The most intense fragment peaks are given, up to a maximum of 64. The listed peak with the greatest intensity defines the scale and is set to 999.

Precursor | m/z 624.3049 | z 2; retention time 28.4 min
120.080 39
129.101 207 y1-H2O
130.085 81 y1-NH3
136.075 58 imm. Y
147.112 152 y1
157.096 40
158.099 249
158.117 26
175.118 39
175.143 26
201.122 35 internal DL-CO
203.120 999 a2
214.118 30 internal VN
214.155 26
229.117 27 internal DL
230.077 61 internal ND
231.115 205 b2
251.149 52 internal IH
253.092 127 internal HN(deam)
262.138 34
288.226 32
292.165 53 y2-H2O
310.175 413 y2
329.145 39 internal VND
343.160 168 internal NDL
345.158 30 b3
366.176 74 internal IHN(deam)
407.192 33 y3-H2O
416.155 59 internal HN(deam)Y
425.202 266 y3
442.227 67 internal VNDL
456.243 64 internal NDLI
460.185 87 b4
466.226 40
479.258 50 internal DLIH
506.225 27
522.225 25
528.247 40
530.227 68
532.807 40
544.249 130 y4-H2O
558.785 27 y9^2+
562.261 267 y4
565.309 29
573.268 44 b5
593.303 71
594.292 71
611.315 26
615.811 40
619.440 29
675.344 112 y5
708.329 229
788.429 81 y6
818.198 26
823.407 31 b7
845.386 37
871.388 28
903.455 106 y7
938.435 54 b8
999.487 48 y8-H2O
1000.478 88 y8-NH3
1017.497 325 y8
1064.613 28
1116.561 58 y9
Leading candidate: MVNDLIHN(deam)YK, probability 0.99
Elemental formula: C55H86N14O17S; Calculated mass: 1246.6016 Da; Precursor error: -5.1 ppm; Matched intensity: 78%; From protein: DNA-directed RNA polymerase subunit beta (rpoB, A5FIJ3); Protein positions: 993-1002; Protein's organism: Flavobacterium johnsoniae; Precursor neutral mass: 1246.595 Da

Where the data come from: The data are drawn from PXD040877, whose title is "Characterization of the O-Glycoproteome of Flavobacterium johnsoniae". Species sampled: Flavobacterium johnsoniae UW101. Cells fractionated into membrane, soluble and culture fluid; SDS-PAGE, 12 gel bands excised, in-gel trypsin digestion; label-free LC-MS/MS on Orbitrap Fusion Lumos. Sample conditions: strain: UW101; material: soluble fraction; extract: SDS-PAGE gel bands, trypsin digest. Digestion: trypsin. MS/MS acquired on Orbitrap Fusion Lumos.